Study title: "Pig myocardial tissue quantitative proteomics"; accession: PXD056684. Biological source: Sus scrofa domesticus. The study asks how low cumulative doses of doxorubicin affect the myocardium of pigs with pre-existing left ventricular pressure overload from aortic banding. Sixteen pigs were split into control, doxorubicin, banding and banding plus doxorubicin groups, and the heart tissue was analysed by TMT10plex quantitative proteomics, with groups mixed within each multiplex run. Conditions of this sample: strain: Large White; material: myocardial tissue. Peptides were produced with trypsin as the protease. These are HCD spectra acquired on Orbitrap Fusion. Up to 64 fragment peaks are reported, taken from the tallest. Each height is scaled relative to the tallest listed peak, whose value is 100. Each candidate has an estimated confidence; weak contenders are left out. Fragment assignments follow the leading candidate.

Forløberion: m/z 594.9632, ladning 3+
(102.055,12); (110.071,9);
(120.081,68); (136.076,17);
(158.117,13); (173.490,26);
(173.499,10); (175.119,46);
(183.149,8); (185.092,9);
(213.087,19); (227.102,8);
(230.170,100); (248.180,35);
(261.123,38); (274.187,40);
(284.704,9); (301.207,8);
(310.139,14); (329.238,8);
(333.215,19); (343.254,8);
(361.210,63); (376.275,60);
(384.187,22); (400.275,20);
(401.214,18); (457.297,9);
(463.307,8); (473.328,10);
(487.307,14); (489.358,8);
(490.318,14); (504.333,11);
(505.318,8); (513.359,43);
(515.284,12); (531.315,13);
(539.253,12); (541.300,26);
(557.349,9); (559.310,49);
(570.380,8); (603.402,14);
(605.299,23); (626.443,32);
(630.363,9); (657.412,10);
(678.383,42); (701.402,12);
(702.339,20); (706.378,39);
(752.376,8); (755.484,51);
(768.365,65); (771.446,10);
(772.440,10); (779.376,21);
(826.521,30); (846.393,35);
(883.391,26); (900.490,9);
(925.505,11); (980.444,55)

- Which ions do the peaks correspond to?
  175.119 is y1 +R, 401.214 is y3 +PE, 605.299 is y5 +GF, 768.365 is y6 +Y, 883.391 is y7 +D, 980.444 is y8 +P, 539.253 is y9++ +P, 361.210 is b1 +[+229.1629]-M, 559.310 is b3 +PT, 706.378 is b4 +F, 900.490 is b6 +PP, 384.187 is y3-NH3, 541.300 is b3-H2O, 333.215 is a1, 531.315 is a3, 678.383 is a4, 310.139 is int PPD, 102.055 is imm(E), 120.081 is imm(F), 136.076 is imm(Y), 230.170 is whole tag

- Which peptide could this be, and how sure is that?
  [+229.1629]-MPTFPPDYGFPER [99%]
Probable co-eluting peptide: [+229.1629]-AVLLEALGSPSEDVR [z=3] - 274.187 is y2, 400.275 is b2, 513.359 is b3, 626.443 is b4, 702.339 is y6, 755.484 is b5, 826.521 is b6, 846.393 is y8